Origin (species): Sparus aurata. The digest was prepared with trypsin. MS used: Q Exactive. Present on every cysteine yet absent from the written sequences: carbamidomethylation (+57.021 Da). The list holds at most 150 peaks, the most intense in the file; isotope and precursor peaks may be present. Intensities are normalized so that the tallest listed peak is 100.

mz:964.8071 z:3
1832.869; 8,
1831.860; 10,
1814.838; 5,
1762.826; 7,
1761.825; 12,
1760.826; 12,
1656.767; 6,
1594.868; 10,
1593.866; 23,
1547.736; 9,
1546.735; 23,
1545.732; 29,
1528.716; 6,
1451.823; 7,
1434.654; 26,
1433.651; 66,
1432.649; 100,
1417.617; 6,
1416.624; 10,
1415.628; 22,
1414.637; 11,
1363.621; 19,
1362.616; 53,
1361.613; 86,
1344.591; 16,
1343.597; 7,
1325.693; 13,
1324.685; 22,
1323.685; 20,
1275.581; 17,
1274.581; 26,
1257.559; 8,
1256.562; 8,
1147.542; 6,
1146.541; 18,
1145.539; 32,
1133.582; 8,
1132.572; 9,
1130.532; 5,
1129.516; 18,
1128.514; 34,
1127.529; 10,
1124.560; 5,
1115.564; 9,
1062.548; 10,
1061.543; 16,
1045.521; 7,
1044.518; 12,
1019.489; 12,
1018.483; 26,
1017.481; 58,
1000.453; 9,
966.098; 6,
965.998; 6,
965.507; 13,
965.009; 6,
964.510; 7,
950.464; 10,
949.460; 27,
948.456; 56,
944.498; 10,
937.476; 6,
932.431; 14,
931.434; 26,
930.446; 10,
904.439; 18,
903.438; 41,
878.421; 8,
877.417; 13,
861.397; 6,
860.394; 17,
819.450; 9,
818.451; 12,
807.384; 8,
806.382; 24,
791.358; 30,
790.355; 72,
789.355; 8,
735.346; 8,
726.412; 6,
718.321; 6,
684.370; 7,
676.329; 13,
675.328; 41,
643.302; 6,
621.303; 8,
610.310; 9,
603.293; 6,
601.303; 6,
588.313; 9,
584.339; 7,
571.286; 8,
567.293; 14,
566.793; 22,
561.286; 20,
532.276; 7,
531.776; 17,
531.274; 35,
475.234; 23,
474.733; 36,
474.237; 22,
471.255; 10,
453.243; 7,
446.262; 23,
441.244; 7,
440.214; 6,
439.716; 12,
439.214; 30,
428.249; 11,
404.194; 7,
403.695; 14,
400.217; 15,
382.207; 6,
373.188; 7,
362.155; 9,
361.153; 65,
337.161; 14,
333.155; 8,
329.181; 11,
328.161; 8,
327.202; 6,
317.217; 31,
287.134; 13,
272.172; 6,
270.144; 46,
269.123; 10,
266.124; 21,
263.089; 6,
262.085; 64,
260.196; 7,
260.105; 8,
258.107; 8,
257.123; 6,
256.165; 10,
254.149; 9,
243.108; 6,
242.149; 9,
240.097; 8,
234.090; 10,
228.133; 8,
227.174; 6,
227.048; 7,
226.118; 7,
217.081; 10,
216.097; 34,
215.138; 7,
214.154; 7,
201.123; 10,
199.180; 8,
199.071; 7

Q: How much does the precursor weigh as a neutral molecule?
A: That works out to 2891.399 Da: (m/z − 1.00728) × 3.

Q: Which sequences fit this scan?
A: TCVLFNAAALASQIASEQNLDNDEGLK, secure

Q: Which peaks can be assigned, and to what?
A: y2 = 260.20 | y3 = 317.22 | y4 = 446.26 | y5 = 561.29 | y6 = 675.33 | y7 = 790.36 | y8 = 903.44 | y9 = 1017.48 | y10 = 1145.54 | y11 = 1274.58 | y12 = 1361.61 | y13 = 1432.65 | y14 = 1545.73 | y16 = 1760.83 | y17 = 1831.86 | b2 = 262.09 | b3 = 361.15 | b4 = 474.24 | b5 = 621.30 | b6 = 735.35 | b7 = 806.38 | b8 = 877.42 | b9 = 948.46 | b10 = 1061.54 | b11 = 1132.57 | y4-H2O = 428.25 | y9-NH3 = 1000.45 | y10-H2O = 1127.53 | y10-NH3 = 1128.51 | y11-H2O = 1256.56 | y11-NH3 = 1257.56 | y12-H2O = 1343.60 | y12-NH3 = 1344.59 | y13-H2O = 1414.64 | y13-NH3 = 1415.63 | y14-NH3 = 1528.72 | y15-NH3 = 1656.77 | y17-NH3 = 1814.84 | b5-H2O = 603.29 | b6-NH3 = 718.32 | b7-NH3 = 789.36 | b8-NH3 = 860.39 | b9-H2O = 930.45 | b9-NH3 = 931.43 | b10-NH3 = 1044.52 | a2 = 234.09 | a3 = 333.16 | internal SE-H2O = 199.07 | internal QI-CO = 214.15 | internal SQ = 216.10 | internal SE = 217.08 | internal NL = 228.13 | internal EQ-H2O = 240.10 | internal QI = 242.15 | internal QN = 243.11 | internal AAL = 256.17 | internal NAA = 257.12 | internal EQ = 258.11 | internal CV = 260.11 | internal ASQ-H2O = 269.12 | internal ASQ = 287.13 | internal AAAL = 327.20 | internal NAAA = 328.16 | internal SQI = 329.18 | internal CVL = 373.19 | internal LASQ = 400.22 | internal FNAA = 404.19 | b2 isotope = 263.09 | b3 isotope = 362.16 | y6 isotope = 676.33 | y7 isotope = 791.36 | b7 isotope = 807.38 | b8-NH3 isotope = 861.40 | b8 isotope = 878.42 | y8 isotope = 904.44 | b9-NH3 isotope = 932.43 | b9 isotope = 949.46 | b9 2nd isotope = 950.46 | y9 isotope = 1018.48 | y9 2nd isotope = 1019.49 | b10-NH3 isotope = 1045.52 | b10 isotope = 1062.55 | y10-NH3 isotope = 1129.52 | b11 isotope = 1133.58 | y10 isotope = 1146.54 | y10 2nd isotope = 1147.54 | y11 isotope = 1275.58 | y12 isotope = 1362.62 | y12 2nd isotope = 1363.62 | y13-NH3 isotope = 1416.62 | y13-NH3 2nd isotope = 1417.62 | y13 isotope = 1433.65 | y13 2nd isotope = 1434.65 | y14 isotope = 1546.74 | y14 2nd isotope = 1547.74 | y16 isotope = 1761.83 | y16 2nd isotope = 1762.83 | y17 isotope = 1832.87

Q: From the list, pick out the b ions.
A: b2, b3, b4, b5, b6, b7, b8, b9, b10 and b11.